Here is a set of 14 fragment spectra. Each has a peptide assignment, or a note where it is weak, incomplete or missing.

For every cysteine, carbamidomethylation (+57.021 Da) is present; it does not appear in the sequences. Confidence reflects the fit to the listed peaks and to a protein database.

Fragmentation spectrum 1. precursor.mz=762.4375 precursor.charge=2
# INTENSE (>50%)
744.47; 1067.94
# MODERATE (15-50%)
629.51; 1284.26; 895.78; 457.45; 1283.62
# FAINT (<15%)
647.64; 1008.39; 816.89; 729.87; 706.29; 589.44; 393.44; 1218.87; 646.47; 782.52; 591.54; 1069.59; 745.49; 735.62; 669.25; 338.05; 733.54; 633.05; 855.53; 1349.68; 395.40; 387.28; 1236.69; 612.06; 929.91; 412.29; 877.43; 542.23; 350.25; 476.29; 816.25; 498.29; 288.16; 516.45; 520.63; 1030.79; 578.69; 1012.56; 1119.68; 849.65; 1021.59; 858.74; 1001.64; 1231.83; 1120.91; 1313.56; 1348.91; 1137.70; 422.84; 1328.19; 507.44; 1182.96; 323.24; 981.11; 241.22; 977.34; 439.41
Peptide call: [+26.0157]-LTTDPDLILEVLR
Posterior probability: 85%
Explained peaks: y2 (288.16), y3 (387.28), y4 (516.45), y5 (629.51), y7 (855.53), y9 (1067.94), y10 (1182.96), y11 (1283.62), b2 (241.22), b4 (457.45), b6 (669.25), b7 (782.52), b8 (895.78), b9 (1008.39), b10 (1137.70), b11 (1236.69), b12 (1349.68), b4-H2O (439.41), b8-H2O (877.43), b10-H2O (1119.68), b11-H2O (1218.87)

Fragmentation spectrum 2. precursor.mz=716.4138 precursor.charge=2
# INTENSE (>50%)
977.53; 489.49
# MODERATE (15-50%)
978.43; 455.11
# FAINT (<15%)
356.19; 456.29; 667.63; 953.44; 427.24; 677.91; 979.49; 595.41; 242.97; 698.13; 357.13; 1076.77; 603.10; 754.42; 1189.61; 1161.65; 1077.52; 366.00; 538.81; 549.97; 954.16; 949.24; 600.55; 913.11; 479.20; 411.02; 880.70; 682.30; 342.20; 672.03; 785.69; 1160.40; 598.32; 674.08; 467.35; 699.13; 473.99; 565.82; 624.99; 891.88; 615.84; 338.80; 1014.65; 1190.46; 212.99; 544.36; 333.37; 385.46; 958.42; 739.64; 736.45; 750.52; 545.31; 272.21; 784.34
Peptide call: VE[+14.0157]LVPPTPAEIPR
Posterior probability: 85%
Explained peaks: y9 (977.53), y9 2+ (489.49), y10 2+ (538.81), y11 (1189.61), y11 2+ (595.41), b2 (242.97), b3 (356.19), b4 (455.11), a4 (427.24), b3 iso1 (357.13), b4 iso1 (456.29), y9 iso1 (978.43), y11 iso1 (1190.46)

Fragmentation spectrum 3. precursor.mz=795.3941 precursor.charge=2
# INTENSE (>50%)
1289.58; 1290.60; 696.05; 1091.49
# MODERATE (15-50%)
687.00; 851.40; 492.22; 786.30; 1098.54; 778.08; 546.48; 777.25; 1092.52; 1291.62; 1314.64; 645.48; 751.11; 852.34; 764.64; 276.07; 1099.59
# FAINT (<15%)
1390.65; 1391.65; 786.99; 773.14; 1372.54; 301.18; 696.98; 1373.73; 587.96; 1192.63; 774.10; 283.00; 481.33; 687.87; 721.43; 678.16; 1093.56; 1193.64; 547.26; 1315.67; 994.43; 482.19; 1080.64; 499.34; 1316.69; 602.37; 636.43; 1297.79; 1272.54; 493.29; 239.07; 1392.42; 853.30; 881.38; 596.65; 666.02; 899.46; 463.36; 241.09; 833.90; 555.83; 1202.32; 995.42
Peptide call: AKTPTPE[+14.0157]PFDSETR
Posterior probability: 90%
Explained peaks: y2 (276.07), y4 (492.22), y7 (851.40), y8 (994.43), y9 (1091.49), y9 2+ (546.48), y10 (1192.63), y11 (1289.58), y11 2+ (645.48), y12 (1390.65), y12 2+ (696.05), b3 (301.18), b5 (499.34), b10 (1098.54), b12 (1314.64), y10-H2O 2+ (587.96), y11-NH3 (1272.54), y11-H2O 2+ (636.43), y12-H2O (1372.54), y12-H2O 2+ (687.00), b5-H2O (481.33), b7-H2O (721.43), b10-H2O (1080.64), precursor-H2O 2+ (786.30), y4 iso1 (493.29), y7 iso1 (852.34), y8 iso1 (995.42), y9 iso1 (1092.52), b10 iso1 (1099.59), y10 iso1 (1193.64), y11 iso1 (1290.60), b12 iso1 (1315.67), y12-H2O iso1 (1373.73), y12 iso1 (1391.65)

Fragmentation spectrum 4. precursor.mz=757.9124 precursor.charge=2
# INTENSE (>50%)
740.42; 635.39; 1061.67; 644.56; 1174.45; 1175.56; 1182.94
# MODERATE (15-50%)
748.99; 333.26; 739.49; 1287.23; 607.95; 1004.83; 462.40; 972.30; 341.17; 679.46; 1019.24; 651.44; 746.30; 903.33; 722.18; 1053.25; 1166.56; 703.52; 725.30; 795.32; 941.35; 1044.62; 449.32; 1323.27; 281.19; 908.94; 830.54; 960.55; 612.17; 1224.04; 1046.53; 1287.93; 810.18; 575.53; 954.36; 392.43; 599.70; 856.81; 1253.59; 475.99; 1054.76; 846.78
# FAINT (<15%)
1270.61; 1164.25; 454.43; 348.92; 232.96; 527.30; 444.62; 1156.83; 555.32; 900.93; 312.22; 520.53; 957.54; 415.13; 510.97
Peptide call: NILLTNE[+14.0157]QLESAR
Posterior probability: 90%
Explained peaks: y3 (333.26), y4 (462.40), y5 (575.53), y6 (703.52), y8 (960.55), y9 (1061.67), y10 (1174.45), y11 (1287.93), y11 2+ (644.56), b3 (341.17), b4 (454.43), b5 (555.32), b10 (1182.94), y9-NH3 (1044.62), b6-H2O (651.44), a5 (527.30), precursor-H2O 2+ (748.99), y10 iso1 (1175.56)

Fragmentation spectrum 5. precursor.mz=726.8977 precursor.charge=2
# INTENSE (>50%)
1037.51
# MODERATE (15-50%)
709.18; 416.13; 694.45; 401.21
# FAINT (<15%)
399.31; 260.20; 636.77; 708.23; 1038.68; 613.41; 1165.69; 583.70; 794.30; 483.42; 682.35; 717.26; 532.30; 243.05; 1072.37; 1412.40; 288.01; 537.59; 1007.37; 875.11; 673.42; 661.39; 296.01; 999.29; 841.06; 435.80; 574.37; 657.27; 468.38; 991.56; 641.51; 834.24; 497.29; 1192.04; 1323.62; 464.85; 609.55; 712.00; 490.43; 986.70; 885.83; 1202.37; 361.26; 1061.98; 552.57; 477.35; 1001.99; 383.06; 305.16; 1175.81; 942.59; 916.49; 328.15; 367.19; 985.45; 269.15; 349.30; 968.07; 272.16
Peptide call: [+26.0157]-NFQPVIIFSFSK
Posterior probability: 85%
Explained peaks: y9 (1037.51), y10 (1165.69), y10 2+ (583.70), b2 (288.01), b3 (416.13), b8 (985.45), b9 (1072.37), b6-NH3 (708.23), a2 (260.20), y9 iso1 (1038.68)

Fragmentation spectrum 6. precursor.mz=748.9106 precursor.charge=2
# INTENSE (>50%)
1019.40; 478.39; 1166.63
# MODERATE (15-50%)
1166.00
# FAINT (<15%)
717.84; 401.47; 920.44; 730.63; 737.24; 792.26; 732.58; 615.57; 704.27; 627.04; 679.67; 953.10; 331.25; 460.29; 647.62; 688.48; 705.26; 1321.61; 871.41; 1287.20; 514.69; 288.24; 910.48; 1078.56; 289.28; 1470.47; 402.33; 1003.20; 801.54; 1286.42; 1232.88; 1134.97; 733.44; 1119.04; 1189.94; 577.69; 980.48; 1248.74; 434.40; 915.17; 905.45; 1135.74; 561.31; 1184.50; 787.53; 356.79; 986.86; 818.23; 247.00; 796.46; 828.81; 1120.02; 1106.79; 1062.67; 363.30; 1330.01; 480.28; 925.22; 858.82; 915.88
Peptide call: [+26.0157]-AIYAYALQVFPSK
Posterior probability: 85%
Explained peaks: y3 (331.25), y4 (478.39), b7 (792.26), b8 (920.44), b9 (1019.40), b10 (1166.63), y4-H2O (460.29), y6-NH3 (688.48), y7-NH3 (801.54), y8-H2O (871.41)

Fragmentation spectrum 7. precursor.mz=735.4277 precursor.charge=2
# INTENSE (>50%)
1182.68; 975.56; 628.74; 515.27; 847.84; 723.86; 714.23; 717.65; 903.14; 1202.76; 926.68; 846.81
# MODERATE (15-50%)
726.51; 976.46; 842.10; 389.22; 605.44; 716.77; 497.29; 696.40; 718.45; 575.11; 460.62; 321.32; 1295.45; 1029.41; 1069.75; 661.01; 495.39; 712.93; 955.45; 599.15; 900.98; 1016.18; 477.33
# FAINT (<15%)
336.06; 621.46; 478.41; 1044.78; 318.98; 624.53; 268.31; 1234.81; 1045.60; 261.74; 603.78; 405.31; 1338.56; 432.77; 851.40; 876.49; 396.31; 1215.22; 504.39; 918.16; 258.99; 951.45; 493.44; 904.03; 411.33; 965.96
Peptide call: [+26.0157]-LQNLEFALNLLR
Posterior probability: 85%
Explained peaks: y4 (515.27), y7 (846.81), y8 (975.56), y10 (1202.76), b2 (268.31), b4 (495.39), b5 (624.53), b8 (955.45), b9 (1069.75), b10 (1182.68), y4-H2O (497.29), b4-H2O (477.33), precursor-H2O 2+ (726.51), y8 iso1 (976.46)

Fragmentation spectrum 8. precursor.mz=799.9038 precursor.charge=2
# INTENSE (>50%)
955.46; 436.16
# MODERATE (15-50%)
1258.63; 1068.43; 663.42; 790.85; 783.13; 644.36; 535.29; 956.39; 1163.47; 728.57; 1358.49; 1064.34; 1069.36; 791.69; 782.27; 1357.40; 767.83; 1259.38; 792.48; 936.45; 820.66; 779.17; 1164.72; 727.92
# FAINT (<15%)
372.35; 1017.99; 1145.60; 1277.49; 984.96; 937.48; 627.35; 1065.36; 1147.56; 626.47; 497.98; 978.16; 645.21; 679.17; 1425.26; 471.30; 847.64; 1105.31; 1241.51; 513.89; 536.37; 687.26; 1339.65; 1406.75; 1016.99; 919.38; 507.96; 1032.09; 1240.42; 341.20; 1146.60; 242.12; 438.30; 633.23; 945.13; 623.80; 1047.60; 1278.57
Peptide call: IQVW[+3.9949]LYEQVNM[+15.9949]R
Posterior probability: 90%
Explained peaks: y3 (436.16), y4 (535.29), y5 (663.42), y7 (955.46), y8 (1068.43), y9 (1258.63), y10 (1357.40), y10 2+ (679.17), b2 (242.12), b3 (341.20), b5 (644.36), b7 (936.45), b8 (1064.34), b9 (1163.47), b10 (1277.49), y9-H2O (1240.42), y9-NH3 (1241.51), y10-H2O (1339.65), b5-H2O (626.47), b5-NH3 (627.35), b7-NH3 (919.38), b8-NH3 (1047.60), b9-H2O (1145.60), b11-H2O (1406.75), precursor-H2O 2+ (790.85), y4 iso1 (536.37), b5 iso1 (645.21), b7 iso1 (937.48), y7 iso1 (956.39), b8 iso1 (1065.36), y8 iso1 (1069.36), b10 iso1 (1278.57)

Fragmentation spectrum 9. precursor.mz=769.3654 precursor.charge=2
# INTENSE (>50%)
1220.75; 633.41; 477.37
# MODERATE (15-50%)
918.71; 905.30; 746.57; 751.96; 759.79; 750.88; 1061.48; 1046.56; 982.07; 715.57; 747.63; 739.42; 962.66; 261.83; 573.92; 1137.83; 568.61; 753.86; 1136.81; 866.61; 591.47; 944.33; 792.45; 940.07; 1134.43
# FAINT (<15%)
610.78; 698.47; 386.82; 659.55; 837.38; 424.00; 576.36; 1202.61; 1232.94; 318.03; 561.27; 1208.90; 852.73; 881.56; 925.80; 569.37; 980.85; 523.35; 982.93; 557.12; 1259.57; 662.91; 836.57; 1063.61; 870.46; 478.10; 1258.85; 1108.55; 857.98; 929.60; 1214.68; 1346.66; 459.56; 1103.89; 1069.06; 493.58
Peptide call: [+26.0157]-YQSSQGDIGVSQSR
Posterior probability: 85%
Explained peaks: y4 (477.37), y5 (576.36), y6 (633.41), y7 (746.57), y9 (918.71), y10 (1046.56), y12 (1220.75), b2 (318.03), b7 (792.45), b8 (905.30), b9 (962.66), b10 (1061.48), y12-H2O (1202.61), b6-H2O (659.55), b12-H2O (1258.85), b12-NH3 (1259.57), b13-NH3 (1346.66), y7 iso1 (747.63)

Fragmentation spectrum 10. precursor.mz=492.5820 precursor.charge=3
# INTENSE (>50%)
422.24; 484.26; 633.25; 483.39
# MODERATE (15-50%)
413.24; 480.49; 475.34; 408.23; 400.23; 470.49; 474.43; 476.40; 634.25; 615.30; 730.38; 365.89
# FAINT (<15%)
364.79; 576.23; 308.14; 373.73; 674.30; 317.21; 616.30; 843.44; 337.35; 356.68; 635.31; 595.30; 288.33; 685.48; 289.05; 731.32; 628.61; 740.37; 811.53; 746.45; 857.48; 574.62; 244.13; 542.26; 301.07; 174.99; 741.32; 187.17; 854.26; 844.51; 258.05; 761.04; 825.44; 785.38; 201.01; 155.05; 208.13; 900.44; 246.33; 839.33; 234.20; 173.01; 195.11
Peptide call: ENGVTDDLDAPKAK at M+3
Posterior probability: 98%
Explained peaks: y8 (857.48), y12 2+ (615.30), b2 (244.13), b3 (301.07), b4 (400.23), b9 2+ (480.49), b5-NH3 (484.26)

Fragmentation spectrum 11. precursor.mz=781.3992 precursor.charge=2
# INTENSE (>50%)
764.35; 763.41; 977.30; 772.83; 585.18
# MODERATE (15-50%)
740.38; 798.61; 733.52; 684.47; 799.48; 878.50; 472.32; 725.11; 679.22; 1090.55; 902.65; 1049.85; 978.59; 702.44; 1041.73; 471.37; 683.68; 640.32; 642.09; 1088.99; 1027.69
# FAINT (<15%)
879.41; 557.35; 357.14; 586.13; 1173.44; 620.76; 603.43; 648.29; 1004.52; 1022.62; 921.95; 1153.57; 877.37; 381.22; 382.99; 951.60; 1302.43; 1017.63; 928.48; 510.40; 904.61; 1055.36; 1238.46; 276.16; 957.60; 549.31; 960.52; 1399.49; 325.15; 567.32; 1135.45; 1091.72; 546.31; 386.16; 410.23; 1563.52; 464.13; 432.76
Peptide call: [+26.0157]-LGQM[+15.9949]IVDYENPLK
Posterior probability: 80%
Explained peaks: y4 (471.37), y6 (763.41), y7 (878.50), y9 (1090.55), y11 2+ (683.68), b3 (325.15), b4 (472.32), b5 (585.18), b6 (684.47), y8-NH3 (960.52), b5-H2O (567.32), a5 (557.35), precursor-H2O 2+ (772.83), b5 iso1 (586.13), y7 iso1 (879.41), y9 iso1 (1091.72)

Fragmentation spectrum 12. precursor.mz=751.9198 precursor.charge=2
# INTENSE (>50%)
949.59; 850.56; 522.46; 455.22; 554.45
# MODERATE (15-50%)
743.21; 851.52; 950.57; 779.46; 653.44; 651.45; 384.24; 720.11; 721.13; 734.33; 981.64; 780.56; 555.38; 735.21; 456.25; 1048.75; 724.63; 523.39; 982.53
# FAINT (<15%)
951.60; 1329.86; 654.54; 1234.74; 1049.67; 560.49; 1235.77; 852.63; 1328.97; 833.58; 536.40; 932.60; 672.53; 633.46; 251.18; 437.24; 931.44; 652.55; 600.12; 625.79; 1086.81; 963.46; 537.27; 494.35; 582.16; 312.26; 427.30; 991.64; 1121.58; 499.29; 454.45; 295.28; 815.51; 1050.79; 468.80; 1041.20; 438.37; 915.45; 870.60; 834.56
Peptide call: [+42.0106]-ILDAVVAQEPLHR
Posterior probability: 85%
Explained peaks: y2 (312.26), y4 (522.46), y5 (651.45), y6 (779.46), y7 (850.56), y8 (949.59), y9 (1048.75), y10 2+ (560.49), y11 (1234.74), b3 (384.24), b4 (455.22), b5 (554.45), b6 (653.44), b7 (724.63), b9 (981.64), y2-NH3 (295.28), y5-H2O (633.46), y7-NH3 (833.58), y8-NH3 (932.60), y12-H2O (1329.86), b2-H2O (251.18), b4-H2O (437.24), b5-H2O (536.40), b9-H2O (963.46), a4 (427.30), precursor-H2O 2+ (743.21), b4 iso1 (456.25), y4 iso1 (523.39), b5 iso1 (555.38), y5 iso1 (652.55), b6 iso1 (654.54), y6 iso1 (780.56), y7 iso1 (851.52), y8 iso1 (950.57), b9 iso1 (982.53), y9 iso1 (1049.67), y11 iso1 (1235.77)

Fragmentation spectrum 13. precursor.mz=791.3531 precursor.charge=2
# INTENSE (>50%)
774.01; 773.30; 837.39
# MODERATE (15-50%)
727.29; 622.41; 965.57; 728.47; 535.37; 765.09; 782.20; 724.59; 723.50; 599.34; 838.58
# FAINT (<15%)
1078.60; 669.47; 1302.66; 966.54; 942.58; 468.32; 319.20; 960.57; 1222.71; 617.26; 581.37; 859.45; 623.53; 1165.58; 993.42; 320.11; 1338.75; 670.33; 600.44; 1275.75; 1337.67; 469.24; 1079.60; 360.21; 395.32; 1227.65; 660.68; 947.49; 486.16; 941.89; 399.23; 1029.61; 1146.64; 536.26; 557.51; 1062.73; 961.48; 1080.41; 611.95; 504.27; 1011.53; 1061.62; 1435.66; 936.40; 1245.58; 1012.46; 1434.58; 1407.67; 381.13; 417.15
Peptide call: [+42.0106]-TTDGSLQNTSSEGSR
Posterior probability: 80%
Explained peaks: y3 (319.20), y5 (535.37), y6 (622.41), y7 (723.50), y8 (837.39), y9 (965.57), y10 (1078.60), y11 (1165.58), y12 (1222.71), y12 2+ (611.95), y13 (1337.67), y13 2+ (669.47), b3 (360.21), b4 (417.15), b5 (504.27), b6 (617.26), b8 (859.45), b9 (960.57), b14 (1407.67), y9-H2O (947.49), y10-NH3 (1061.62), b4-H2O (399.23), b6-H2O (599.34), b9-H2O (942.58), b10-H2O (1029.61), b12-H2O (1245.58), b13-H2O (1302.66), y5 iso1 (536.26), b6-H2O iso1 (600.44), y6 iso1 (623.53), y8 iso1 (838.58), b9 iso1 (961.48), y9 iso1 (966.54), y10 iso1 (1079.60)

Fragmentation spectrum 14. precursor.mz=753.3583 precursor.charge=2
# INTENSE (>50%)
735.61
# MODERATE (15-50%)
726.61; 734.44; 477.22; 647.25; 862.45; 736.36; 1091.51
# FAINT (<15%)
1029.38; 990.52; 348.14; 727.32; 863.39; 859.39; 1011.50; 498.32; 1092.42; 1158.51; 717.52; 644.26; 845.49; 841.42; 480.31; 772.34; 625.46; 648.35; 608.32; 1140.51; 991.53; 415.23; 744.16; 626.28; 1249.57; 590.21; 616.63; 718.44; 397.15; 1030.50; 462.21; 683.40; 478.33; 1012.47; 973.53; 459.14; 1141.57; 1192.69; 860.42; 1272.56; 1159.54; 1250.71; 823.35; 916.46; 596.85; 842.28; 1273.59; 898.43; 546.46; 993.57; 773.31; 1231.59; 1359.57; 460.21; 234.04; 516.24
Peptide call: [+42.0106]-VDGTTQQSGIENSK
Posterior probability: 85%
Explained peaks: y2 (234.04), y3 (348.14), y4 (477.22), y5 (590.21), y6 (647.25), y7 (734.44), y8 (862.45), y9 (990.52), y10 (1091.51), y10 2+ (546.46), y11 (1192.69), y11 2+ (596.85), y12 (1249.57), y12 2+ (625.46), b4 (415.23), b5 (516.24), b6 (644.26), b7 (772.34), b8 (859.39), b9 (916.46), b10 (1029.38), b11 (1158.51), b12 (1272.56), b13 (1359.57), y4-H2O (459.14), y8-NH3 (845.49), y9-NH3 (973.53), y12-H2O (1231.59), b4-H2O (397.15), b5-H2O (498.32), b8-H2O (841.42), b9-H2O (898.43), b10-H2O (1011.50), b11-H2O (1140.51), y4 iso1 (478.33), y6 iso1 (648.35), b7 iso1 (773.31), b8 iso1 (860.42), y8 iso1 (863.39), y9 iso1 (991.53), b10 iso1 (1030.50), y10 iso1 (1092.42), b11 iso1 (1159.54), y12 iso1 (1250.71), b12 iso1 (1273.59)

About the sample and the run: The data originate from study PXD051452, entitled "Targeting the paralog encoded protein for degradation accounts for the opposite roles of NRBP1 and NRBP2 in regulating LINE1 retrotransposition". The sample originates from Homo sapiens. enzyme=trypsin. Fragment masses are of low resolution, good to about 0.5 m/z.